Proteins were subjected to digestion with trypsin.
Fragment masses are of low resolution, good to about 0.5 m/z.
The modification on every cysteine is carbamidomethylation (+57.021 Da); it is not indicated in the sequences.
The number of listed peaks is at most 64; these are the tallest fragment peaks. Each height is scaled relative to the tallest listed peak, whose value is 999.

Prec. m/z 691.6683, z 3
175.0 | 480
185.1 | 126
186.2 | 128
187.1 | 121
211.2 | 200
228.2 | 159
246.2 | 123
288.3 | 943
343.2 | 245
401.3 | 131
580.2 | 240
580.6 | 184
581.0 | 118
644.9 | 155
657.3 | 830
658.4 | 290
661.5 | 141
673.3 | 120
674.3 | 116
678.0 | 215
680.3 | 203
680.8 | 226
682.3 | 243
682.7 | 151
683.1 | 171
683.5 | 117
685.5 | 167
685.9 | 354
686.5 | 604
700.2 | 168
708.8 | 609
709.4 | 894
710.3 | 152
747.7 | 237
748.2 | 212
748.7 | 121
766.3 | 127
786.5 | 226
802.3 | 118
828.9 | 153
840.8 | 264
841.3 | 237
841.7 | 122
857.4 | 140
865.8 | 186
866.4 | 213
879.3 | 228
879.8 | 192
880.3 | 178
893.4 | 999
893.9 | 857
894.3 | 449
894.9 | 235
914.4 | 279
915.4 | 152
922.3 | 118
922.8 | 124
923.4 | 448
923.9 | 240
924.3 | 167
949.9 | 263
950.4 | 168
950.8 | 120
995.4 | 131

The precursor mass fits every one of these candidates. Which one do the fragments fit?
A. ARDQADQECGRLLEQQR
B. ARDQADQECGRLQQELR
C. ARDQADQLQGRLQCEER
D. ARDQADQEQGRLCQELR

B; ARDQADQECGRLQQELR. Matched b and y ions by option: 15 for A, 18 for B, 11 for C and 16 for D.

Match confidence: almost certain, 99%
Peak annotations: 175.0 = y1 | 211.2 = b2-NH3 | 228.2 = b2 | 288.3 = y2 | 343.2 = b3 | 580.2 = y9^2 | 657.3 = b6 | 658.4 = b6 isotope | 673.3 = y5 | 685.9 = precursor-H2O^3 | 708.8 = y11^2 | 766.3 = y12^2 | 786.5 = y6 | 828.9 = b14^2 | 866.4 = y14^2 | 893.4 = b15^2 | 914.4 = b8 | 915.4 = b8 isotope | 923.4 = y15^2 | 949.9 = b16^2